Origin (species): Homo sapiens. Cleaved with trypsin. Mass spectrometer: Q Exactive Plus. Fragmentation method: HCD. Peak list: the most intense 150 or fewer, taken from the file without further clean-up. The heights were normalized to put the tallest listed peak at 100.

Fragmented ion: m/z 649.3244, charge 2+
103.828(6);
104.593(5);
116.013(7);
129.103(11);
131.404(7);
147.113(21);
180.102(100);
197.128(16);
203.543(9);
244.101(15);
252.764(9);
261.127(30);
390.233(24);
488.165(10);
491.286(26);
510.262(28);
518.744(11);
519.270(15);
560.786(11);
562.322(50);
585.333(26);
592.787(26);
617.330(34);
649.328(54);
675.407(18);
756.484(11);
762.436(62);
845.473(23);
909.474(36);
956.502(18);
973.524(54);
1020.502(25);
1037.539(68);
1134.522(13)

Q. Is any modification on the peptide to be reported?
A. Yes. The peptide carries the following: oxidation on M2 and oxidation on M4.

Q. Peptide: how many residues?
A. 12 residues long.

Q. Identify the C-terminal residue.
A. Lysine (K)

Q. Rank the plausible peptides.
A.
  LM(ox)QM(ox)SLATSGVK	0.90

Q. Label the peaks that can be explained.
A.
m/z 129.10: y1-H2O
m/z 147.11: y1
m/z 197.13: b2-CH4SO
m/z 261.13: b2
m/z 390.23: y4
m/z 491.29: y5
m/z 510.26: y10-H2O++
m/z 519.27: y10++
m/z 560.79: y11-CH4SO++
m/z 562.32: y6
m/z 592.79: y11++
m/z 617.33: precursor-CH4SO++
m/z 649.33: precursor++
m/z 675.41: y7
m/z 762.44: y8
m/z 845.47: y9-CH4SO
m/z 909.47: y9
m/z 1020.50: y10-NH3
m/z 1037.54: y10
m/z 1134.52: b11-NH3

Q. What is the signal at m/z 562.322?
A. m/z 562.322 represents y6, namely the last 6 residues (ATSGVK), charge 1+.